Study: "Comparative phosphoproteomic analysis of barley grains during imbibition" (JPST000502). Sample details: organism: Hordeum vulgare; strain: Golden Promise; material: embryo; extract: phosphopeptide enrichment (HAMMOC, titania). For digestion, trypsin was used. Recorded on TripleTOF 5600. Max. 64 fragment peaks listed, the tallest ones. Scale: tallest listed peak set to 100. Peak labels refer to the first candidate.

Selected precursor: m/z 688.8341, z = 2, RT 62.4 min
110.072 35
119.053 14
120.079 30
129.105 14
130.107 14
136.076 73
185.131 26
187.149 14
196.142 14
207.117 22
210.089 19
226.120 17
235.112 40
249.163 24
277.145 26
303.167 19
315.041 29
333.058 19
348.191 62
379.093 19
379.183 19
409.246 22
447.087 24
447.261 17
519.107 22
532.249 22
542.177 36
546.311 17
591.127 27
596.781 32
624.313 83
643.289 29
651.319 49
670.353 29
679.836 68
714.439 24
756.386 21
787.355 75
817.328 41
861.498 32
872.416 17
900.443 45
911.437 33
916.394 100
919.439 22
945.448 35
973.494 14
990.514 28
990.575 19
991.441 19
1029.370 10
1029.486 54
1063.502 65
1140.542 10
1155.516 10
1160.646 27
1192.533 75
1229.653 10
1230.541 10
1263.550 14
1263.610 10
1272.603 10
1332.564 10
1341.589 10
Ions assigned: 136.076 = Imm-Y, 185.131 = b2, 348.191 = b3, 409.246 = y3, 447.261 = int(AYIV), 596.781 = y7²⁺, 679.836 = prec-H2O²⁺, 817.328 = y4, 916.394 = y5, 1029.486 = y6, 1192.533 = y7, 1230.541 = b8, 1263.550 = y8
Assignment: LAYIVC(gsh)YVK
Confidence: good, 90%
Calculated mass: 1375.6516 Da
Error: +1.5 ppm
Measured neutral mass: 1375.654 Da